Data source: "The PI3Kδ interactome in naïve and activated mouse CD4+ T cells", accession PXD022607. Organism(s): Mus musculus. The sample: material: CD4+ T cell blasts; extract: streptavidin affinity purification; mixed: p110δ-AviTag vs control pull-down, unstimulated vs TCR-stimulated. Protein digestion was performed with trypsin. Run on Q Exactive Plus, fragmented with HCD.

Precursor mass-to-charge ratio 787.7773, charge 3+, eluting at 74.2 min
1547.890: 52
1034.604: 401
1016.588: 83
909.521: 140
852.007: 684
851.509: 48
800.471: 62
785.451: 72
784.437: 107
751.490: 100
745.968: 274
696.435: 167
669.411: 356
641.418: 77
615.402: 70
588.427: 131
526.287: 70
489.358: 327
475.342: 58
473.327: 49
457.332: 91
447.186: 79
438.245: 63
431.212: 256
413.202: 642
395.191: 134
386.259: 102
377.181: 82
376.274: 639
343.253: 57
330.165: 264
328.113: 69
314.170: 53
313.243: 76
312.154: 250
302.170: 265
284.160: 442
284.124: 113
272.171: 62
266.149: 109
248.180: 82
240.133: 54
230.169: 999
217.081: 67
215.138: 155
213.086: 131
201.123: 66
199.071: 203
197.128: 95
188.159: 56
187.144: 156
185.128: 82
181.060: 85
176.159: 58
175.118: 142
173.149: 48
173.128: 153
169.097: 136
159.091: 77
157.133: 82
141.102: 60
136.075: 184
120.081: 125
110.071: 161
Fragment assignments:
mz,ion
376.274,y1 +K(tmt)
489.358,y2 +I
588.427,y3 +V
751.490,y4 +Y
1034.604,y7 +PGE
696.435,y8²⁺ +K(tmt)
745.968,y9²⁺ +V
852.007,y11²⁺ +PD
909.521,y12²⁺ +D
1016.588,y14²⁺ +TI
217.081,b2 +(ac)-SS
330.165,b3 +I
431.212,b4 +T
199.071,b2-H2O
312.154,b3-H2O
413.202,b4-H2O
526.287,b5-H2O
302.170,a3
173.128,int(SI-CO)
187.144,int(IT-CO)
197.128,int(IT-H2O)
201.123,int(SI)
213.086,int(DP)
215.138,int(IT)
284.124,int(PGE)
328.113,int(DPD)
447.186,int(PGEY)
457.332,int(VK(tmt))
669.411,int(PDVK(tmt))
136.075,imm Y
230.169,whole tag
First choice: (ac)-SSITIDPDVK(tmt)PGEYVIK(tmt), secure, 99%
Calculated monoisotopic mass: 2360.3245 Da
Precursor mass error: -6.1 ppm
Bond coverage: 12 of 16
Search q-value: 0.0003
From protein: FRY like transcription coactivator (Fryl, F8VQ05)